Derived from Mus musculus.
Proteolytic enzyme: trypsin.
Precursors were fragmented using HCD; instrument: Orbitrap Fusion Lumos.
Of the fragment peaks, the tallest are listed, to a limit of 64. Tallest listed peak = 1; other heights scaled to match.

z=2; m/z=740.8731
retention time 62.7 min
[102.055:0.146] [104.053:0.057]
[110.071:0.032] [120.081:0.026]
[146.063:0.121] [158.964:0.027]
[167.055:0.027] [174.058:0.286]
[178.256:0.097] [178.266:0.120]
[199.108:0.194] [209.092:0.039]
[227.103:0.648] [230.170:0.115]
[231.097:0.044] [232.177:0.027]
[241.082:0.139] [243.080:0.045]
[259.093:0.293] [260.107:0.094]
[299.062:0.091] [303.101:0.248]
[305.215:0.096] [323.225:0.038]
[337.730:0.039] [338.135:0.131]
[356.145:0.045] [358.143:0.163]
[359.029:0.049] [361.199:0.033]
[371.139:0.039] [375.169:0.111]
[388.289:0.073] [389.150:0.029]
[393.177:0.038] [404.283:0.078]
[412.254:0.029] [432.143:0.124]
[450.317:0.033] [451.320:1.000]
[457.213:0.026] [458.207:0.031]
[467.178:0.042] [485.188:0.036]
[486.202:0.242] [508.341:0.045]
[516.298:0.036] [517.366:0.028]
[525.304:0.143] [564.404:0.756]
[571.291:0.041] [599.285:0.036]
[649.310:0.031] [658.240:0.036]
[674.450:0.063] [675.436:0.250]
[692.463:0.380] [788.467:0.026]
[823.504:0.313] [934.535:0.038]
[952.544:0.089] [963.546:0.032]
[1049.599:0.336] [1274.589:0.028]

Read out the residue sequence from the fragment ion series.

With a charge of 2+, the precursor at m/z 740.8731 amounts to 1479.732 Da as a neutral molecule.

y series from the C-terminal end, starting value H2O + H+ (19.018):
y1 451.320: +432.302 = K(+304.21)
y2 564.404: +113.084 = L/I
y3 692.463: +128.059 = Q
y4 823.504: +131.041 = M
y5 952.544: +129.040 = E
y6 1049.599: +97.055 = P
Mass difference, last y ion to MH+: 431.14 = residues not identified by this step

b ladder, starting at 1.007 for a proton, read from the N-terminus:
b1 174.058: +173.051 = M with the terminal +42.01
b2 303.101: +129.043 = E
b3 432.143: +129.042 = E
b5 658.240: +226.097 = maybe E + P; order not shown

Matched peptide: [Acetyl]-MEEPEMQLK[TMTpro]. Calculated mass: 1479.727 Da. The mass differences alone cannot distinguish L from I.

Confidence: confident
Fragment matches:
102.055	imm E
104.053	imm M
146.063	a1
174.058	b1
199.108	int EP-28
209.092	int EP-18
227.103	int EP
231.097	int EE-28
241.082	int EE-18
259.093	int EE
260.107	int MQ
303.101	b2
305.215	tag ion
338.135	int EEP-18
356.145	int EEP
358.143	int PEM
371.139	int EMQ-18
389.150	int EMQ
412.254	y4^2
432.143	b3
451.320	y1
485.188	int EEPE
486.202	int PEMQ
516.298	y6-18^2
525.304	y6^2
564.404	y2
599.285	int PEMQL
658.240	b5
674.450	y3-18
675.436	y3-17
692.463	y3
823.504	y4
934.535	y5-18
952.544	y5
1049.599	y6